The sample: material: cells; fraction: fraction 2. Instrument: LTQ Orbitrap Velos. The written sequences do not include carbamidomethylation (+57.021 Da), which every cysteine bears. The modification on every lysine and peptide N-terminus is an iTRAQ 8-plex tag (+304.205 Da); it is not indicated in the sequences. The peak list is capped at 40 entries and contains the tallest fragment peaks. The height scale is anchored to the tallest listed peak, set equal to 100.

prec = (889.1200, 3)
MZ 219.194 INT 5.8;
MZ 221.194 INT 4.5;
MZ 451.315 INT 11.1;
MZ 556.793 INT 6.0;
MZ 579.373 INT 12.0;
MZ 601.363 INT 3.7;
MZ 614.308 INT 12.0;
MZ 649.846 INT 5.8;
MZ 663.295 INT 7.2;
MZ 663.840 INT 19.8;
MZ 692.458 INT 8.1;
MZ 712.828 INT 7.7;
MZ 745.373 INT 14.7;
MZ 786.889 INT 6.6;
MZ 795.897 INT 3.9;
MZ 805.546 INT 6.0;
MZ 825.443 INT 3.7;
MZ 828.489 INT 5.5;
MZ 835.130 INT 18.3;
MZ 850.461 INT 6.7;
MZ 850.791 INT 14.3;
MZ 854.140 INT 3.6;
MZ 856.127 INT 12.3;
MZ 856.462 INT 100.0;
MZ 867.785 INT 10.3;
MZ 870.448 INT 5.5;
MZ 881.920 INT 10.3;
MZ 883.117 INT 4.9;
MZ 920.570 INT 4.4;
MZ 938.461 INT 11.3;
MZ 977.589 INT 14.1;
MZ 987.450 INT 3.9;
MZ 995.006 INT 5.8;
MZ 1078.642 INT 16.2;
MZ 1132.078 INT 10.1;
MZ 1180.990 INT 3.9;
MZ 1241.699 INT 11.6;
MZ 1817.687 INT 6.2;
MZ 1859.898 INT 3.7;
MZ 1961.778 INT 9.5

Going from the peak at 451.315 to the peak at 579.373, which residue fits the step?
The spacing comes out at 128.058. That corresponds to glutamine (Q), residue mass 128.059.

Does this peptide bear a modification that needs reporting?
Yes, the peptide bears phosphorylation on S1 and oxidation on M7.

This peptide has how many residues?
17 residues.

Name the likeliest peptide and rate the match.
S[Phospho]QVVQHM[Oxidation]DVYTGDLIQK
P(correct): 99%
Alternative assignments: -

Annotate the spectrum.
856.462,precursor-98^3
663.840,b9-98^2
1078.642,y7
745.373,b10-98^2
977.589,y6
614.308,b8-98^2
579.373,y2
1241.699,y8
938.461,b14-98^2
451.315,y1
867.785,precursor-64^3
881.920,b13-98^2
692.458,y3
712.828,b9^2
663.295,b8^2
556.793,b7-98^2
805.546,y4
995.006,b15-98^2
828.489,b5-98
870.448,y12^2
883.117,precursor-18^3
920.570,y5
987.450,b14^2
795.897,b11-98^2
601.363,b3-98

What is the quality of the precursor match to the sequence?
Since the calculated m/z is 889.1221, the error works out to -2.3 ppm.

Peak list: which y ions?
y1, y2, y3, y4, y5, y6, y7, y8 and y12.